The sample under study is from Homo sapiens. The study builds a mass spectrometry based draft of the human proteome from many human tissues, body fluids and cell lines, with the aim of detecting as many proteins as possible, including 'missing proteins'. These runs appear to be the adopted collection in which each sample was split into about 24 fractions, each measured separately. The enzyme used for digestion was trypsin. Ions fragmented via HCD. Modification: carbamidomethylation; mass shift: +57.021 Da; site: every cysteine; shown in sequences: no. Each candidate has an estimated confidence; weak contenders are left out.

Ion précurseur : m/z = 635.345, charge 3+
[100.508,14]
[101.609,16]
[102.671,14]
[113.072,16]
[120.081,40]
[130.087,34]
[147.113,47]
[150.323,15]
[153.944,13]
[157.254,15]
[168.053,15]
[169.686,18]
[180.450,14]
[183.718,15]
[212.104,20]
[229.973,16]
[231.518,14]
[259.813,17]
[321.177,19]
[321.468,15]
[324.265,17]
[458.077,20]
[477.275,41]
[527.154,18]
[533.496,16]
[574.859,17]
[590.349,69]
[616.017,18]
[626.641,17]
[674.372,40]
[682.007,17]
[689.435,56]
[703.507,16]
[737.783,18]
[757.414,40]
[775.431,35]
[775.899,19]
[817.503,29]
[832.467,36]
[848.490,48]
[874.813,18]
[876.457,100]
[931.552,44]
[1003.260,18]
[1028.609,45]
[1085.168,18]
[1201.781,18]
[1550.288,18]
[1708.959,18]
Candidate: [Acetyl]-IARSGFTTPNQVLGVSSK
Confidence in the match: 0.90
Chemical formula: C83H138N24O27; Theoretical neutral mass: 1903.0163 Da; Matched intensity: 34%; Backbone bonds with an ion: 6 of 17; Source protein: Microsomal triglyceride transfer protein large subunit (MTTP, P55157); Organism: Homo sapiens; Stretches of unproven order: I1-F6, P9-V12, G14-V15
Labelled peaks: 147.113: y1 +K, 321.177: y3 +SS, 477.275: y5 +GV, 590.349: y6 +L, 674.372: b6, 876.457: b8 +TT, 130.087: y1-NH3, 757.414: b7-H2O, 120.081: Imm-F